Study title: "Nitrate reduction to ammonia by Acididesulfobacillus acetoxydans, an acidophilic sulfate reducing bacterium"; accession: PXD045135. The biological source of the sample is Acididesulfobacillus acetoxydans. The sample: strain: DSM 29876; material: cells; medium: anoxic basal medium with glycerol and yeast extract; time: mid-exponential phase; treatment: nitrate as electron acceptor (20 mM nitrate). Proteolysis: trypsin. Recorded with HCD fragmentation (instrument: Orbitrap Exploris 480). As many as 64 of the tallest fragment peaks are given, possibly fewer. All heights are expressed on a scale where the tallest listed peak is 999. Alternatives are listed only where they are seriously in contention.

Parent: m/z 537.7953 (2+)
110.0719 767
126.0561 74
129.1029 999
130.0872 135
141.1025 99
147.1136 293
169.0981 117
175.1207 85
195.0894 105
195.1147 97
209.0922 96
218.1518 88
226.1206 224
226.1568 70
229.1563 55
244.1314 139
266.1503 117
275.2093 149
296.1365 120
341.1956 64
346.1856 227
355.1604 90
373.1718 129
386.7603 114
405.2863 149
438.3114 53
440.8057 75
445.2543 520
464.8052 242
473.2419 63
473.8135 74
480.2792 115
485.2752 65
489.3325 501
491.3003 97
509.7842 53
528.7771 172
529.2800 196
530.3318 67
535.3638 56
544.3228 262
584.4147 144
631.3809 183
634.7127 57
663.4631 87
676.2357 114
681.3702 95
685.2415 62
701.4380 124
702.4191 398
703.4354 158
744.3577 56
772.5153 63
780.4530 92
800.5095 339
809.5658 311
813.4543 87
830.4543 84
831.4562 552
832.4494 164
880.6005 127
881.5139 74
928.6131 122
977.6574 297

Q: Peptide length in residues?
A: 10 residues long.

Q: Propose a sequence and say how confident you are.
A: DKEATAQLAK
Probability: 99%
Other contenders: none found

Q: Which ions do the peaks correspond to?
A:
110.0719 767 unknown
126.0561 74 unknown
129.1029 999 y1-H2O
130.0872 135 y1-NH3
141.1025 99 unknown
147.1136 293 y1
169.0981 117 unknown
175.1207 85 unknown
195.0894 105 unknown
195.1147 97 unknown
209.0922 96 unknown
218.1518 88 y2
226.1206 224 b2-H2O
226.1568 70 unknown
229.1563 55 unknown
244.1314 139 b2
266.1503 117 unknown
275.2093 149 unknown
296.1365 120 unknown
341.1956 64 unknown
346.1856 227 unknown
355.1604 90 b3-H2O
373.1718 129 b3
386.7603 114 unknown
405.2863 149 unknown
438.3114 53 unknown
440.8057 75 unknown
445.2543 520 unknown
464.8052 242 unknown
473.2419 63 unknown
473.8135 74 unknown
480.2792 115 y9^2
485.2752 65 unknown
489.3325 501 unknown
491.3003 97 unknown
509.7842 53 unknown
528.7771 172 unknown
529.2800 196 precursor-NH3^2
530.3318 67 y5
535.3638 56 unknown
544.3228 262 unknown
584.4147 144 unknown
631.3809 183 y6
634.7127 57 unknown
663.4631 87 unknown
676.2357 114 unknown
681.3702 95 unknown
685.2415 62 unknown
701.4380 124 unknown
702.4191 398 y7
703.4354 158 unknown
744.3577 56 b7
772.5153 63 unknown
780.4530 92 unknown
800.5095 339 unknown
809.5658 311 unknown
813.4543 87 y8-H2O
830.4543 84 unknown
831.4562 552 y8
832.4494 164 unknown
880.6005 127 unknown
881.5139 74 unknown
928.6131 122 unknown
977.6574 297 unknown

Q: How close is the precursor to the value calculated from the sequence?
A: With a calculated m/z of 537.7931, the error comes to +4.1 ppm.